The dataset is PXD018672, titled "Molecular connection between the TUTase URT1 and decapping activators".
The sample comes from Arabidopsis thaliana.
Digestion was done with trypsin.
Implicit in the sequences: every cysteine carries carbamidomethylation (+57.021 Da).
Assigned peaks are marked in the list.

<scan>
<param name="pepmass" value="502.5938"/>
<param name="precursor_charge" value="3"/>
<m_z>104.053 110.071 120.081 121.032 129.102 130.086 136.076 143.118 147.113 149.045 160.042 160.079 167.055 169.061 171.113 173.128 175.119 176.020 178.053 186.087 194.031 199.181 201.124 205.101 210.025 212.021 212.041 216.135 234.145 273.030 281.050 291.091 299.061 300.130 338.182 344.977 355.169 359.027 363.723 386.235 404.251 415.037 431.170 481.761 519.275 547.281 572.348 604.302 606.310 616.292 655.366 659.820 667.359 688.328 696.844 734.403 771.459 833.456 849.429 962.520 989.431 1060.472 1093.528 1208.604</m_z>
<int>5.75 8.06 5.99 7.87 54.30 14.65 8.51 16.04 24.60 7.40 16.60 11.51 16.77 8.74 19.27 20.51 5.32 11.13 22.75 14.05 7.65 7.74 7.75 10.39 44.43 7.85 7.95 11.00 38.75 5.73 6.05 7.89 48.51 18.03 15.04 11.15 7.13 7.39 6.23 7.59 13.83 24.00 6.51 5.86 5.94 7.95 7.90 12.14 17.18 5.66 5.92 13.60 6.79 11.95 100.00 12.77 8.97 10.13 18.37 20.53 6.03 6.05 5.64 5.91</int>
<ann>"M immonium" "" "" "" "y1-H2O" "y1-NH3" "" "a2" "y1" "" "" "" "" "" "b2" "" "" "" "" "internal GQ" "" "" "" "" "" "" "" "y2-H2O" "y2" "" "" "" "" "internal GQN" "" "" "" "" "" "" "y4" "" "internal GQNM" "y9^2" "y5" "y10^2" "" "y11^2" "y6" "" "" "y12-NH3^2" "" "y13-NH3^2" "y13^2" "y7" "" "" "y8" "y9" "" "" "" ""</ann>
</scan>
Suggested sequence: IGQNMLDKSDAVSK
Confidence: secure
Modifications: none | Precursor error: +2.7 ppm | Backbone bonds with an ion: 12 of 13 | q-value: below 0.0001 | Precursor neutral mass: 1504.760 Da | Order taken from the database: A11-V12